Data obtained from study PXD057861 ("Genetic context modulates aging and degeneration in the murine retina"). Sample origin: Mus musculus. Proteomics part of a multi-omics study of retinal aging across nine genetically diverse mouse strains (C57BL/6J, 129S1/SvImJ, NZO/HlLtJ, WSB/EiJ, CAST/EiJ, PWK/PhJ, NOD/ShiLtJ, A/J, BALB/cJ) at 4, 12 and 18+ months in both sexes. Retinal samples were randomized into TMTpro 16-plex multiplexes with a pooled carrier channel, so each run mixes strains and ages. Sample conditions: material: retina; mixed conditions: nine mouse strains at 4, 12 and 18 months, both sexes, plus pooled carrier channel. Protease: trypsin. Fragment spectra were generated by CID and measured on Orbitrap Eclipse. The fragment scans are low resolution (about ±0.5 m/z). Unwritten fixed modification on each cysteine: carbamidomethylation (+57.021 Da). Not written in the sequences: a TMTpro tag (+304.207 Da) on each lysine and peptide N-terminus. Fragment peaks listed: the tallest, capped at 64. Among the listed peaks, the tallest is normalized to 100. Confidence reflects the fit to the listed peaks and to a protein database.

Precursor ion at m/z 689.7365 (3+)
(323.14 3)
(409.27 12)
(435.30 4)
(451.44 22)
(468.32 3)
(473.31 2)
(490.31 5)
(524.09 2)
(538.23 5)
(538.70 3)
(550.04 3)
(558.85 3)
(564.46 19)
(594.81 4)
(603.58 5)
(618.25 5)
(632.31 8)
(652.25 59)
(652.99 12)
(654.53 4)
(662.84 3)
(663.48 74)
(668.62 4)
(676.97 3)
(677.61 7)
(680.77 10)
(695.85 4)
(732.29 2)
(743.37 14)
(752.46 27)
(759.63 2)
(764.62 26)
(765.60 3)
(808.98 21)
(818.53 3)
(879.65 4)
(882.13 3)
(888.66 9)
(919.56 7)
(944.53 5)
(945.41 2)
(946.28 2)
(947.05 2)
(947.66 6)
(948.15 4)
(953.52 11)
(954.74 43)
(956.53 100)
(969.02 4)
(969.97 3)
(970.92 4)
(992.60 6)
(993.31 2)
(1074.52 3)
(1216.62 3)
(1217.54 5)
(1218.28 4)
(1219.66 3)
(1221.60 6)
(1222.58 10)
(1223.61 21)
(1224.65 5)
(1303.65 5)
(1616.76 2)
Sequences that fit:
1. AIRGDEELDSLIK [0.99]
PTMs: only the fixed ones
Formula: C78[13C]14H157N19[15N]4O29
Explained intensity: 34%
Cleavages seen: 7 of 12
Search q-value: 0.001
Measured neutral mass: 2066.188 Da
Cleavage: one end was not made by the enzyme
Order not shown by the fragments: A1-D5
Peak annotations: 409.27 (b5++) | 451.44 (y1+) | 564.46 (y2+) | 652.25 (b9++) | 677.61 (y3+) | 695.85 (b10++) | 743.37 (b11-H2O++) | 752.46 (b11++) | 764.62 (y4+) | 765.60 (y4+ M+1) | 808.98 (b12++) | 879.65 (y5+) | 992.60 (y6+) | 1303.65 (b9+)